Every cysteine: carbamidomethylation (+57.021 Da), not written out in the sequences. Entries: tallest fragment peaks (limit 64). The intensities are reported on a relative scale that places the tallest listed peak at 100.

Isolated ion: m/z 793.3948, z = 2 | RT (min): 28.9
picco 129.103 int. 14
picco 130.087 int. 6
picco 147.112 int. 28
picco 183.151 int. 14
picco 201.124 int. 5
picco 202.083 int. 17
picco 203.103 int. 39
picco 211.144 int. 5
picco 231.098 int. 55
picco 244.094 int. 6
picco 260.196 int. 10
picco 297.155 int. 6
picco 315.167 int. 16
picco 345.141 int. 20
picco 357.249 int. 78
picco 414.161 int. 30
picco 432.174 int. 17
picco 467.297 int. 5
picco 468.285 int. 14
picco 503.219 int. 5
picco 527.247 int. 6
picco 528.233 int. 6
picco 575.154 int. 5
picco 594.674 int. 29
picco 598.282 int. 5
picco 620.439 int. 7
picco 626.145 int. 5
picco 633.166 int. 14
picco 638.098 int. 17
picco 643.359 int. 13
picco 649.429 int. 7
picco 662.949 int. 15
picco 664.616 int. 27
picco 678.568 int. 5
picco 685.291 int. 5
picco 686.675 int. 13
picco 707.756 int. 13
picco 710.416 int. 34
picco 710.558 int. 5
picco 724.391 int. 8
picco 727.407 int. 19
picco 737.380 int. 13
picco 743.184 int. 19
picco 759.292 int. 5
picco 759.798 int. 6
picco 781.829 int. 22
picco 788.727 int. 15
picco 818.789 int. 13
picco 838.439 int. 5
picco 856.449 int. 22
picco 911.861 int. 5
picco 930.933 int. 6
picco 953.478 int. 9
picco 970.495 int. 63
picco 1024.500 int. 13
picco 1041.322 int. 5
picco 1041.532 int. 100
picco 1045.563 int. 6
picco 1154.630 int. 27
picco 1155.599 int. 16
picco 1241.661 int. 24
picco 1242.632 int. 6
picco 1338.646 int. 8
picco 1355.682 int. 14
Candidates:
  TENSLANENQQPIK: 0.99
Mods: none
Formula: C65H108N20O26
Explained intensity: 66%
Bond coverage: 10 of 13
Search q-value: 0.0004
Protein's organism: Homo sapiens
Order not fixed by the main ion series: T1-E2, N9-Q11
Fragment ions: 1041.532 is y9, 357.249 is y3, 970.495 is y8, 231.098 is b2, 203.103 is a2, 414.161 is b4-H2O, 147.112 is y1, 1154.630 is y10, 1241.661 is y11, 856.449 is y7, 345.141 is b3, 727.407 is y6, 432.174 is b4, 202.083 is int NS, 315.167 is int NSL, 129.103 is y1-H2O, 183.151 is int PI-CO, 1355.682 is y12, 468.285 is y4-NH3, 1024.500 is y9-NH3, 260.196 is y2, 953.478 is y8-NH3, 1338.646 is y12-NH3, 130.087 is y1-NH3, 297.155 is int NSL-H2O, 527.247 is b5-H2O, 528.233 is b5-NH3, 244.094 is int EN, 467.297 is y4-H2O, 838.439 is y7-H2O, 201.124 is int SL, 598.282 is b6-H2O, 211.144 is int PI

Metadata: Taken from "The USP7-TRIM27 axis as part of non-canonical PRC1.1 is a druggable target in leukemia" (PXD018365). The sample was obtained from Homo sapiens. Recorded for this sample: strain: K562; genotype: expressing GFP-RING1B; treatment: vehicle (DMSO); extract: GFP-Trap pull-down. Protein cleavage by trypsin. The measurements used Q Exactive as the mass spectrometer and HCD for fragmentation.